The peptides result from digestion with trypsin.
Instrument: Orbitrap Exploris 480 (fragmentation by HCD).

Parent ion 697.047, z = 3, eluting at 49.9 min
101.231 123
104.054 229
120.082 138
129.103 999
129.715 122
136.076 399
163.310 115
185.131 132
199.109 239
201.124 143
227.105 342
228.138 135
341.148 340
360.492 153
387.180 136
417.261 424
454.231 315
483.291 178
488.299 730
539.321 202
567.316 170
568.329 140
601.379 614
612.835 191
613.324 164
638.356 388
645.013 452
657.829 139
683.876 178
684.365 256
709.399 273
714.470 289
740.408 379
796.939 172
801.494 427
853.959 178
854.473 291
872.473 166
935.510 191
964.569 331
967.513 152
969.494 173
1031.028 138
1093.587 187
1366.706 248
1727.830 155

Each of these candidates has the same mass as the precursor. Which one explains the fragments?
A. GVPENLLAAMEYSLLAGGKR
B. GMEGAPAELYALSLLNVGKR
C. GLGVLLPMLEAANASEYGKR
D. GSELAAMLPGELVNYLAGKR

Choice A, GVPENLLAAMEYSLLAGGKR.

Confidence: very strong, 99%
Assignments: 104.054 -> Imm-M, 129.103 -> a2, 136.076 -> Imm-Y, 185.131 -> internal LA, 199.109 -> internal PE-CO, 201.124 -> internal SL, 227.105 -> internal PE, 341.148 -> internal PEN, 417.261 -> y4, 454.231 -> internal PENL, 488.299 -> y5, 567.316 -> internal PENLL, 601.379 -> y6, 612.835 -> y11++, 638.356 -> internal PENLLA, 645.013 -> y18+++, 714.470 -> y7, 740.408 -> y14++, 796.939 -> y15++, 801.494 -> y8, 853.959 -> y16++, 964.569 -> y9, 1093.587 -> y10, 1366.706 -> y13